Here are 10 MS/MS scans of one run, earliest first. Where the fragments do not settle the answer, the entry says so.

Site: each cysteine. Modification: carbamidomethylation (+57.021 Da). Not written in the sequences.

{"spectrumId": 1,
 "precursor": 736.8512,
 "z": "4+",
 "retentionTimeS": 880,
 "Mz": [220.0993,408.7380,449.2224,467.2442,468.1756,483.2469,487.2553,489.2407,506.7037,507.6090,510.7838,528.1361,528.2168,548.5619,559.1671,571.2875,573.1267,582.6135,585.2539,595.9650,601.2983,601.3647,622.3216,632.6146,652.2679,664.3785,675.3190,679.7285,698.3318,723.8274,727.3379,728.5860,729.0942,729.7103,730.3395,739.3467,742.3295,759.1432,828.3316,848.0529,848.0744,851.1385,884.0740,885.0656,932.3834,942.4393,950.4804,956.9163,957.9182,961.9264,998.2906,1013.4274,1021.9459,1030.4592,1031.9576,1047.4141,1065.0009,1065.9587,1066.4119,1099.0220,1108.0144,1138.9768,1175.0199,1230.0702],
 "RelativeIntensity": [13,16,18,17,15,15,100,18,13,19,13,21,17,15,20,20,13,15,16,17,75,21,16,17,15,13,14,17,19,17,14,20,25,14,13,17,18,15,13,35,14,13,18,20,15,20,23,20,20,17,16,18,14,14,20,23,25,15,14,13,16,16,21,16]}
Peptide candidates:
1. IYKPVSQAGSQQSSHLSVDDSENPSQR (prob. 90%)
Elemental formula: C122H194N38O47; Monoisotopic mass: 2943.3959 Da; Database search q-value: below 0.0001
What each peak is: y4 (487.2553), y5 (601.2983), y6 (730.3395), y8 (932.3834), y9 (1047.4141), y13 2+ (742.3295), b5 (601.3647), b16 3+ (571.2875), b21 2+ (1108.0144), b21-H2O 2+ (1099.0220), int. PVSQA (483.2469)

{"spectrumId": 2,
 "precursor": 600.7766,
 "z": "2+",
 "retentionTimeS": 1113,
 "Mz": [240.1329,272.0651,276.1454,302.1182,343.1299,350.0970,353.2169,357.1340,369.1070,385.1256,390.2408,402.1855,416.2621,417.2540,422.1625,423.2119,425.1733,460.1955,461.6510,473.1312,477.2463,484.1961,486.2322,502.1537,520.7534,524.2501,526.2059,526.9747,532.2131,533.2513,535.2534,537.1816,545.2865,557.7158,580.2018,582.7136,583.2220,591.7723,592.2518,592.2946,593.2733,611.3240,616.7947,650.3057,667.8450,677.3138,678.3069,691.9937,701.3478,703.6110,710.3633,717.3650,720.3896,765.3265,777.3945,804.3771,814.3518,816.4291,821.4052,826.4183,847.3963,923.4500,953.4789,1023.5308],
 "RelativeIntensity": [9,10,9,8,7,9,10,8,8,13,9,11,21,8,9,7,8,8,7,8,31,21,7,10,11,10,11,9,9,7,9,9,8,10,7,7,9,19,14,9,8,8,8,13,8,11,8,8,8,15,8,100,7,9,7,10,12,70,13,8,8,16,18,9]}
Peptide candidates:
1. CSHVWDIAGR (prob. 90%)
Elemental formula: C51H77N17O15S; Monoisotopic mass: 1199.5506 Da; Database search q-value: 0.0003
What each peak is: y4 (416.2621), y6 (717.3650), y7 (816.4291), y8 (953.4789), y8 2+ (477.2463), y9 2+ (520.7534), b3 (385.1256), b4 (484.1961), a3 (357.1340), prec-H2O 2+ (591.7723), int. HVW (423.2119), int. WDIA (486.2322)

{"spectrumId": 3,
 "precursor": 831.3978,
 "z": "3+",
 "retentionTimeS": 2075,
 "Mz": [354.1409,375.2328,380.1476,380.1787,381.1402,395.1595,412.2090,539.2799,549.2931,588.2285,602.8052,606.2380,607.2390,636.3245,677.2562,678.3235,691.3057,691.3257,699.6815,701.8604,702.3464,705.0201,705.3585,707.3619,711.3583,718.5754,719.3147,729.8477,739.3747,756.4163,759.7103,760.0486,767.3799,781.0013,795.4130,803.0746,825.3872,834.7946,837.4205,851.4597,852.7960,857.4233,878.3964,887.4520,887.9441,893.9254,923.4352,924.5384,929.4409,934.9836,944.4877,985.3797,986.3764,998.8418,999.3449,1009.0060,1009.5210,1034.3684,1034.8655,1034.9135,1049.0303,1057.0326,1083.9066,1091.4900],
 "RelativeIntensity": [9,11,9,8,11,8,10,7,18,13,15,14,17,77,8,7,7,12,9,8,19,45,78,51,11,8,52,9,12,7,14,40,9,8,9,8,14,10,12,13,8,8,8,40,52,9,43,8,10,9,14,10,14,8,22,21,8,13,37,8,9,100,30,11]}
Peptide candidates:
1. TDYPEIGEGKPTPALSEASSSSIR (prob. 90%)
Elemental formula: C106H170N28O41; Monoisotopic mass: 2491.2078 Da; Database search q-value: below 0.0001
What each peak is: y3 (375.2328), y5 (549.2931), y6 (636.3245), y7 (707.3619), y9 (923.4352), y12 2+ (602.8052), y14 2+ (701.8604), y18 2+ (887.4520), y21 2+ (1057.0326), y21 3+ (705.0201), b3 (380.1476), b5 (606.2380), b6 (719.3147), y19-H2O 2+ (934.9836), b5-H2O (588.2285), a6 (691.3257), prec-H2O 3+ (825.3872), y21 3+ isotope (705.3585)

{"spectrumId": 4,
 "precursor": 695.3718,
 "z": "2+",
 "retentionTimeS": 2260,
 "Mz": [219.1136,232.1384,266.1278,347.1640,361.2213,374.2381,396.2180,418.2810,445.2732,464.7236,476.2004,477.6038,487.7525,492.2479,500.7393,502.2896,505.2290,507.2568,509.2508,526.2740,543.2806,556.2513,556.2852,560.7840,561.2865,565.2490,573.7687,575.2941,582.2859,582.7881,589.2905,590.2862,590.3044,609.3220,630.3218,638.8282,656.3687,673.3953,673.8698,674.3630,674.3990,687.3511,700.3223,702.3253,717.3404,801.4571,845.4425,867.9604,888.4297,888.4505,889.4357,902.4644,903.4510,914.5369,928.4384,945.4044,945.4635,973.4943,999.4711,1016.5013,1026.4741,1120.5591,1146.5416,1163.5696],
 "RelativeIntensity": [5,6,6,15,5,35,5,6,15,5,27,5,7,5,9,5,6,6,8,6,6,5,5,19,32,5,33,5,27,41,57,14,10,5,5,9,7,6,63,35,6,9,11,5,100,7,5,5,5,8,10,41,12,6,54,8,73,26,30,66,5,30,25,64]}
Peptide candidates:
1. LIFAVEQLEDGR (prob. 90%)
Elemental formula: C62H100N16O20; Monoisotopic mass: 1388.7300 Da; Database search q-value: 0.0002
What each peak is: y2 (232.1384), y3 (347.1640), y4 (476.2004), y5 (589.2905), y6 (717.3404), y8 (945.4635), y9 (1016.5013), y10 (1163.5696), y10 2+ (582.2859), y11 2+ (638.8282), b3 (374.2381), b4 (445.2732), b6 (673.3953), b7 (801.4571), b8 (914.5369), y6-NH3 (700.3223), y8-NH3 (928.4384), y8-NH3 2+ (464.7236), y9-NH3 (999.4711), y10-NH3 (1146.5416), y10-NH3 2+ (573.7687), y11-NH3 2+ (630.3218), int. FA (219.1136)

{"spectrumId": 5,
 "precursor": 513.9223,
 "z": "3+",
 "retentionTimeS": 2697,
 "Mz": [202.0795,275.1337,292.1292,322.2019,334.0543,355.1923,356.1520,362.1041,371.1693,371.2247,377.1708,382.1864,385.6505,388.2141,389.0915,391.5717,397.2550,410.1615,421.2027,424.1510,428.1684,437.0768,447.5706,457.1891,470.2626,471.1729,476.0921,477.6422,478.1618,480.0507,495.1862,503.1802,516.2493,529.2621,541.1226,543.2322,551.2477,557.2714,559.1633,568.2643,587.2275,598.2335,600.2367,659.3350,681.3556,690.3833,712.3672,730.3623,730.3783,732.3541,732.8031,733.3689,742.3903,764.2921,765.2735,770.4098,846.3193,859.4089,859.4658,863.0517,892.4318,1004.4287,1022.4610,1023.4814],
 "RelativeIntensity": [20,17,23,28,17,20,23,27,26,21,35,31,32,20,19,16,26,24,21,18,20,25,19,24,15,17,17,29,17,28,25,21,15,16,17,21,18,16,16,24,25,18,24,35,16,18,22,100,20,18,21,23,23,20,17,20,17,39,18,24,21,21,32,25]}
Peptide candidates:
1. LLYQYEAMMHLK (prob. 90%)
Elemental formula: C71H110N16O18S2; Monoisotopic mass: 1538.7625 Da; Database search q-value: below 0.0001
What each peak is: y3 (397.2550), y5 (659.3350), y6 (730.3783), y7 (859.4089), y8 (1022.4610), b5 (681.3556), y7-H2O 2+ (421.2027)

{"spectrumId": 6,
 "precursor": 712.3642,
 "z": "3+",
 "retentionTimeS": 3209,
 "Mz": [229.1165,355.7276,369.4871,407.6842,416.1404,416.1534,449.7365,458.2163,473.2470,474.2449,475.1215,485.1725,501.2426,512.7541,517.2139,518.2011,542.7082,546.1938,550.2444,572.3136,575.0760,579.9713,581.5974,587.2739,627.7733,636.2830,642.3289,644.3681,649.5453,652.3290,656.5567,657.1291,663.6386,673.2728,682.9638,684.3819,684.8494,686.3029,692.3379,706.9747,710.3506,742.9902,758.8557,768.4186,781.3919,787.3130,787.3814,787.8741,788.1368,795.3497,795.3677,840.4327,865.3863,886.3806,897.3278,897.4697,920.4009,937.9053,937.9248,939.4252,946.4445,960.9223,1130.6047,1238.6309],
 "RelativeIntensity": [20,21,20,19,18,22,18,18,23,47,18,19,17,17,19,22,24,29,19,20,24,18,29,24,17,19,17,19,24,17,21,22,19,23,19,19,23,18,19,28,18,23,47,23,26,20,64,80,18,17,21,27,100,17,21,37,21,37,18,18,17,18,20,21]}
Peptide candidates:
1. TEAGVPLVEVQDPVEVPSGGR (prob. 90%)
Elemental formula: C92H151N25O33; Monoisotopic mass: 2134.0906 Da; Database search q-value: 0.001
What each peak is: y5 (473.2470), y6 (572.3136), y9 (897.4697), y13 2+ (684.8494), b5 (458.2163), b12 (1238.6309)

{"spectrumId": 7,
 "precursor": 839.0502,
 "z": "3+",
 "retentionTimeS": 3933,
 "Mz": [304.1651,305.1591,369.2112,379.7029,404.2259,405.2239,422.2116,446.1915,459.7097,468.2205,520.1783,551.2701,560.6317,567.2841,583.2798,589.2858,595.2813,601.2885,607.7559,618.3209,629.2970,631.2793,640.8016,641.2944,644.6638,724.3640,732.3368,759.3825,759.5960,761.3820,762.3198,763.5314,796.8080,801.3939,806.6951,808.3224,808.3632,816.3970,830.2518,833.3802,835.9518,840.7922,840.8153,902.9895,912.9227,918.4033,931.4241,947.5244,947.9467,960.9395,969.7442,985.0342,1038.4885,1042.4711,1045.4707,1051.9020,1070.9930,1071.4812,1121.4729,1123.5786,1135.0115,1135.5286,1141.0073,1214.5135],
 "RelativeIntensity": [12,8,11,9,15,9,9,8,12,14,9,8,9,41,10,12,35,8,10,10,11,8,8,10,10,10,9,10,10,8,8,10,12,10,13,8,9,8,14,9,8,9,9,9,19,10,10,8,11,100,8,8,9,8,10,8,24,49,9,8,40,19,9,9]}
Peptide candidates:
1. VFGAGYPSLATMTVSDWYEQHR (prob. 90%)
Elemental formula: C114H163N29O34S; Monoisotopic mass: 2514.1638 Da; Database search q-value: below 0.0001
What each peak is: y5 (732.3368), y6 2+ (459.7097), y16 2+ (960.9395), y17 2+ (1042.4711), y20 2+ (1135.0115), b3 (304.1651), b6 (595.2813), a6 (567.2841), prec-NH3 3+ (833.3802), int. PSLA (369.2112)

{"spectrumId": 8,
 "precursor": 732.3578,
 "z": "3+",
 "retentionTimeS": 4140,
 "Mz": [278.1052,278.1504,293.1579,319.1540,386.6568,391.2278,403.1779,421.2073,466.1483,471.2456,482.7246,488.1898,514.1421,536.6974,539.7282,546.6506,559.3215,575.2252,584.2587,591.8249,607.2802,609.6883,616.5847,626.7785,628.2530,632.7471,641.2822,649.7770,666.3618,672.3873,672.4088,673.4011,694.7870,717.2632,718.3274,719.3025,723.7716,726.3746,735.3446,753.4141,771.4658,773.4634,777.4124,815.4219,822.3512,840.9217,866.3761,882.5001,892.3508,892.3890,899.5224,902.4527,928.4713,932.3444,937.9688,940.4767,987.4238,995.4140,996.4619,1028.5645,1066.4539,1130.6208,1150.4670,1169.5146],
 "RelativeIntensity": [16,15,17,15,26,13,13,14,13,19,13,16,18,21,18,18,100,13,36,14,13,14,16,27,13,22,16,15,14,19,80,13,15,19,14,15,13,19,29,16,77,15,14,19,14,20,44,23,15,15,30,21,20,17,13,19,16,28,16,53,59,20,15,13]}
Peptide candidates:
1. KYEQWMEATEQVLPALMK (prob. 99%)
Elemental formula: C99H155N23O29S2; Monoisotopic mass: 2194.0802 Da; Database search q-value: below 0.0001
What each peak is: y2 (278.1504), y3 (391.2278), y5 (559.3215), y6 (672.4088), y7 (771.4658), y8 (899.5224), y9 (1028.5645), b3 (421.2073), b5 (735.3446), b6 (866.3761), b7 (995.4140), b8 (1066.4539), b9 2+ (584.2587), y8-NH3 (882.5001), y11-H2O 2+ (591.8249), b5-NH3 (718.3274), b9-NH3 (1150.4670), prec-H2O 3+ (726.3746), int. EQWM (575.2252)

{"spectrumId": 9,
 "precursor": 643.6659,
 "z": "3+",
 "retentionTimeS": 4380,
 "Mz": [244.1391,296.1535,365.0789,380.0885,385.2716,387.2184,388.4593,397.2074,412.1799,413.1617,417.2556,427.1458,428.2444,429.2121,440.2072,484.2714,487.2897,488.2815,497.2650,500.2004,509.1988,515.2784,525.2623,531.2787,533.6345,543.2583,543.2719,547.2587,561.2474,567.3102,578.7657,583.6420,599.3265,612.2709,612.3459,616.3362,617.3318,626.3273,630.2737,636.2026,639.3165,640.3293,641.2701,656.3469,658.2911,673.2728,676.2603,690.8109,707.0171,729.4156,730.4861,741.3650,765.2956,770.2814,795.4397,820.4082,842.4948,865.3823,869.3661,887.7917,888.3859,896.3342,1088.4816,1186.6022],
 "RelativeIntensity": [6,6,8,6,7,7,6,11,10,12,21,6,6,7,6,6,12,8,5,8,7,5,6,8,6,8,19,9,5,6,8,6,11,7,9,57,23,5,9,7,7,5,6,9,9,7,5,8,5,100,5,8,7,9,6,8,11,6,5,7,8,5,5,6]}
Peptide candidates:
1. SLVNEISDNDILEALQR (prob. 90%)
Elemental formula: C81H137N23O31; Monoisotopic mass: 1927.9851 Da; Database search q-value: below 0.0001
What each peak is: y4 (487.2897), y5 (616.3362), y6 (729.4156), y7 (842.4948), y10 (1186.6022), b5 (543.2719), b6 (656.3469), b4-NH3 (397.2074), b5-H2O (525.2623), b6-NH3 (639.3165), a5 (515.2784)

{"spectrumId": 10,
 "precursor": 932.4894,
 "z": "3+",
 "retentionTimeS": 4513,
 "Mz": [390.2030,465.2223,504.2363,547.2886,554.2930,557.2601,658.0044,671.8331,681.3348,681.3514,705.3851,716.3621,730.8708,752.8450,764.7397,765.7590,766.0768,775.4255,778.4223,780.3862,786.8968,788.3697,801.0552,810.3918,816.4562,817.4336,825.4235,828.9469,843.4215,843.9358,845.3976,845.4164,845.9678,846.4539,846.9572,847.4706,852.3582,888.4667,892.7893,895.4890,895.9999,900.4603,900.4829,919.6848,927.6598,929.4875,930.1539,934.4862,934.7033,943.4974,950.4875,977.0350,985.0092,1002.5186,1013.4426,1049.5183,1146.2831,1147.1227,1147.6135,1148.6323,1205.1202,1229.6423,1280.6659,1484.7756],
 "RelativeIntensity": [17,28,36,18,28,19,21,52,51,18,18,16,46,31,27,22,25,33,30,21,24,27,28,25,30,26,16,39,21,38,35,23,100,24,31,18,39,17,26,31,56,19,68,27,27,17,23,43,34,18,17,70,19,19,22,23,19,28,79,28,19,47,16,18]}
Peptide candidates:
1. FLENPELYVPPLAPHPLPPADMIPK (prob. 60%)
What each peak is: y16 2+ (845.9678), y17 2+ (895.4890), y18 2+ (977.0350), b3 (390.2030), b4 (504.2363), b7 (843.4215), b7-H2O (825.4235)

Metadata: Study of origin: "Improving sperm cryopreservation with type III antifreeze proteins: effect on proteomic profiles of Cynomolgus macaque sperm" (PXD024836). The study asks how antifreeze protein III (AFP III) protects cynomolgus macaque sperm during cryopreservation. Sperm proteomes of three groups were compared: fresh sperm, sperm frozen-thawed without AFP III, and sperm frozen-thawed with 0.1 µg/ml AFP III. Washed sperm were sonicated in lysis buffer, and protein was quantified by BCA and digested with trypsin. Peptides were separated on a 25 cm C18 column with a nanoElute UHPLC and analysed label-free on a timsTOF Pro in PASEF mode. The sample: organism: Macaca fascicularis; material: sperm. Proteolysis was carried out with trypsin. Source instrument: timsTOF Pro.